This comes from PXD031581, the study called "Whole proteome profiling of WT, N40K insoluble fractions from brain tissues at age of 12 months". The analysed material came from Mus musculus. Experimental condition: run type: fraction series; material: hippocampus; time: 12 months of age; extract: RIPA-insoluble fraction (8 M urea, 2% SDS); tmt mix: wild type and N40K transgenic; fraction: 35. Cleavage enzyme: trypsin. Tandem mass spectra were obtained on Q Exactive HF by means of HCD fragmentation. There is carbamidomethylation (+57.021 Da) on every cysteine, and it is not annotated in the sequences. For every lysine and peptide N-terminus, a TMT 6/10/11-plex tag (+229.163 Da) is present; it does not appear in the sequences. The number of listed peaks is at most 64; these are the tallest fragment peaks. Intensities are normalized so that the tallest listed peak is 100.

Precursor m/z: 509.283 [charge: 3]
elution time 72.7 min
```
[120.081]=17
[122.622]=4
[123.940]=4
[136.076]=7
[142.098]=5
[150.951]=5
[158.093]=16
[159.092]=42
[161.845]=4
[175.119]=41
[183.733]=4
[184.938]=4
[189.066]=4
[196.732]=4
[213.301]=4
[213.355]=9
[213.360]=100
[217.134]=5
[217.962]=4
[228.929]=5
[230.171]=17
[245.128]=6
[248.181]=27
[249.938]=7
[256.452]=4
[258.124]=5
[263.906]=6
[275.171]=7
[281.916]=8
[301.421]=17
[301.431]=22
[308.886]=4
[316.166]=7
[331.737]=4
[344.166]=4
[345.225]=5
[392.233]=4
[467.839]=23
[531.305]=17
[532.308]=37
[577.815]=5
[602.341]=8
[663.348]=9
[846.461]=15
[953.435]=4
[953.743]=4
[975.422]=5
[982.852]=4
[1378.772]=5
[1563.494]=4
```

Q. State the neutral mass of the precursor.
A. (m/z − 1.00728) × 3 = 1524.827 Da.

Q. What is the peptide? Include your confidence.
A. {"YRMPFAWAVR": 0.99}

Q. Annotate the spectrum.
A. immonium F at 120.081; immonium Y at 136.076; y1-NH3+ at 158.093; immonium W at 159.092; y1+ at 175.119; intact tag at 230.171; b2++ at 275.171; int(PFA) at 316.166; y3+ at 345.225; y4+ at 531.305; b2-NH3+ at 532.308; y5+ at 602.341; b3-NH3+ at 663.348; y7+ at 846.461

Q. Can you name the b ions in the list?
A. b2.